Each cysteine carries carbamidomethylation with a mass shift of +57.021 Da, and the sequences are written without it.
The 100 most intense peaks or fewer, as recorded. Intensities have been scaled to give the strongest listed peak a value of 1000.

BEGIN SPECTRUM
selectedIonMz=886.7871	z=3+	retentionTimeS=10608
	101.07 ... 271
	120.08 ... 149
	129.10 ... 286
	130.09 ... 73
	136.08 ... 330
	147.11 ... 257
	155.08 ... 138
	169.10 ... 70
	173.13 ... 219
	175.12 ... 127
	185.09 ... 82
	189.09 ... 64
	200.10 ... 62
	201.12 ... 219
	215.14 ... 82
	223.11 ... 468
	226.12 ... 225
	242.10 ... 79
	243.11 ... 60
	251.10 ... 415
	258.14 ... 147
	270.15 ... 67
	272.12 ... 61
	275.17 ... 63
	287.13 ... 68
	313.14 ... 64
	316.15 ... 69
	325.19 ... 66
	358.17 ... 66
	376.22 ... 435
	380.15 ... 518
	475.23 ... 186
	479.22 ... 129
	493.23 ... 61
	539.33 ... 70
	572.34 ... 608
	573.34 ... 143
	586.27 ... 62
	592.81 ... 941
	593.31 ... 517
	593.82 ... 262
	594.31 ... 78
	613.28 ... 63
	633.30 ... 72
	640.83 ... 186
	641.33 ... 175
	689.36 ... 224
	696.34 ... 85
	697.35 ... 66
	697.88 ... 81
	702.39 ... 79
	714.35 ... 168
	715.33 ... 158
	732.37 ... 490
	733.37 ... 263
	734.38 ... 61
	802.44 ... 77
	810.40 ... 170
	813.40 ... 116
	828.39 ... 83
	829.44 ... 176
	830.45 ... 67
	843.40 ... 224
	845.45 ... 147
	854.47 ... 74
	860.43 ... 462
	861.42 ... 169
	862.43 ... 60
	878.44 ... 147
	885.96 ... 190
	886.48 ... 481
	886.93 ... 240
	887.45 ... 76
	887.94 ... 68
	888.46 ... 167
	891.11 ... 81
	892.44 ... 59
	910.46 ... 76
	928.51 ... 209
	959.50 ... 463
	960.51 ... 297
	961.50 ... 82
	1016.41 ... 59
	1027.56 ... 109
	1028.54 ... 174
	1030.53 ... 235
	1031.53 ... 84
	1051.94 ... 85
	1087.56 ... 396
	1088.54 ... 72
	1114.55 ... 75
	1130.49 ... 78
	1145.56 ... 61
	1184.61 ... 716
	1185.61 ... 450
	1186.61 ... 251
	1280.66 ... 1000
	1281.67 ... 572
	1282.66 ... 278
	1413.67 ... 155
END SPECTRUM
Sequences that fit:
#1 TSTTNGGILTVSIDNPGAVQCPVTQK (firm)
Calculated mass: 2657.3330 Da
Matched intensity: 52%
Cleavages seen: 12 of 25
Neutral mass: 2657.339 Da
Residues the ladder does not order: T1-S2, T3-I13, D14-N15, P22-V23
Fragment matches: 592.81 y11++; 1184.61 y11+; 572.34 y5+; 593.31 y11++ M+1; 732.37 y6+; 959.50 y8+; 860.43 y7+; 1185.61 y11+ M+1; 376.22 y3+; 1087.56 y10+; 960.51 y8+ M+1; 129.10 y1-H2O+; 101.07 imm. Q; 733.37 y6+ M+1; 593.82 y11++ M+2; 147.11 y1+; 1186.61 y11+ M+2; 1030.53 y9+; 226.12 int(PGA); 843.40 y7-NH3+; 173.13 int(TV-CO); 201.12 int(TV); 1028.54 b11-NH3+; 714.35 b8-H2O+; 715.33 b8-NH3+; 1413.67 y13+; 258.14 y2-NH3+; 573.34 y5+ M+1; 155.08 int(PG); 1031.53 y9+ M+1; 215.14 int(LT); 594.31 y11++ M+3; 130.09 y1-NH3+; 316.15 int(SID); 358.17 y6-NH3++; 325.19 int(PGAV); 189.09 b2+; 275.17 y2+; 272.12 b3-H2O+

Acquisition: Sample from Homo sapiens. The sample: material: cell line; strain: OVISE. Digestion of the proteins employed trypsin. The spectra were recorded with HCD fragmentation.